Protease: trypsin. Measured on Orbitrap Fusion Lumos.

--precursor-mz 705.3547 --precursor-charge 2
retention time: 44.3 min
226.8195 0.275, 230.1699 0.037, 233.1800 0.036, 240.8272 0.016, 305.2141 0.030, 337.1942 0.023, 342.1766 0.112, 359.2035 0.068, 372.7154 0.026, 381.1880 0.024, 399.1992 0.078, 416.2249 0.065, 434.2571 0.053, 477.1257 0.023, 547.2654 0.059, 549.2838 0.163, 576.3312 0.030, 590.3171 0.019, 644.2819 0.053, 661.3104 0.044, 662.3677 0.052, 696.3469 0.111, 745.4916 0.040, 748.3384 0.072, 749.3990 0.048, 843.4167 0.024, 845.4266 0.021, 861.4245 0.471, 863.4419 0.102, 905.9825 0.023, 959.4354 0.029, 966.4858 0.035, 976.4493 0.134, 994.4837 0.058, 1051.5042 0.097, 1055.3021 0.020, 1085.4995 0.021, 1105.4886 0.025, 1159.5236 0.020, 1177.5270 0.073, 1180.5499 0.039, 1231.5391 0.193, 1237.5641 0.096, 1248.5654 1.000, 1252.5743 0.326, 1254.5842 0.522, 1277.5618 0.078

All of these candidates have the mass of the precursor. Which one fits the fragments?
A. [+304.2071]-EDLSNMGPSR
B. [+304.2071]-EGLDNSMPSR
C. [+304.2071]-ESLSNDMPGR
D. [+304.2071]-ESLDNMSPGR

Chosen: A ([+304.2071]-EDLSNMGPSR).

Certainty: near certain
Annotated peaks: whole tag (305.2141), y3-17 (342.1766), y3 (359.2035), y4-17 (399.1992), y4 (416.2249), b1 (434.2571), y5 (547.2654), b2 (549.2838), y6-17 (644.2819), y6 (661.3104), b3 (662.3677), parent-18^2 (696.3469), y7 (748.3384), b4 (749.3990), y8-18 (843.4167), b5-18 (845.4266), y8 (861.4245), b5 (863.4419), a6 (966.4858), y9 (976.4493), b6 (994.4837), b7 (1051.5042)